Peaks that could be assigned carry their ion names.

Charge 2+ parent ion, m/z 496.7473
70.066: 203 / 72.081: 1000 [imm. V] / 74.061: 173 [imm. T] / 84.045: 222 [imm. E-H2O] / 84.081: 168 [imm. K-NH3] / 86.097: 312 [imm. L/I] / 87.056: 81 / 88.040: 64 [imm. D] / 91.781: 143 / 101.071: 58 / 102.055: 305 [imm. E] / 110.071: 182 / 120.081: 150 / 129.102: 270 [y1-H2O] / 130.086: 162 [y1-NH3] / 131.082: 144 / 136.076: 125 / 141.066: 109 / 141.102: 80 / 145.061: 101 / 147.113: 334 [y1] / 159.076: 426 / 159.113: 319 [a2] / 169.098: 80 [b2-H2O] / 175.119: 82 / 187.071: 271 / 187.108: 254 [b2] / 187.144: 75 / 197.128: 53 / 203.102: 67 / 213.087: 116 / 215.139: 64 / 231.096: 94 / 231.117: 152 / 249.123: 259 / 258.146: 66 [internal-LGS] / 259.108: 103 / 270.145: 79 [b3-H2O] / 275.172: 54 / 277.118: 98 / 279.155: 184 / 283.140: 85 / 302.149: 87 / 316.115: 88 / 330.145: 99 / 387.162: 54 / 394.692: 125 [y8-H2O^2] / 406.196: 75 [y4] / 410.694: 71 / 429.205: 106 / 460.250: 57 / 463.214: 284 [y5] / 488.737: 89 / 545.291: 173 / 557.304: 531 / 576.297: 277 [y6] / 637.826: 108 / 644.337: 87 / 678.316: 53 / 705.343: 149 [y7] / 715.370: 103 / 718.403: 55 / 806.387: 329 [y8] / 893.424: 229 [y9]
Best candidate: VSTELGSGDK
Assignment confidence: 99%
Other candidates: none found
PTMs: none; Chemical formula: C40H69N11O18; Precursor error: -2.2 ppm; Explained intensity: 50%; Backbone bonds with an ion: 7 of 9; From protein: Protein LZIC (Lzic, Q8K3C3); Position in protein: 167-176; Neutral mass: 991.480 Da

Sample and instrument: The sample was taken from Mus musculus. Conditions of this sample: material: retina; genotype: Pde6b rd10 homozygous; health: retinitis pigmentosa model; time: postnatal day 38; setting: dark rearing to postnatal day 28, then cyclic light rearing for 9 days; sex: male. Digested with trypsin. Fragmentation was carried out by HCD, with Q Exactive as the instrument.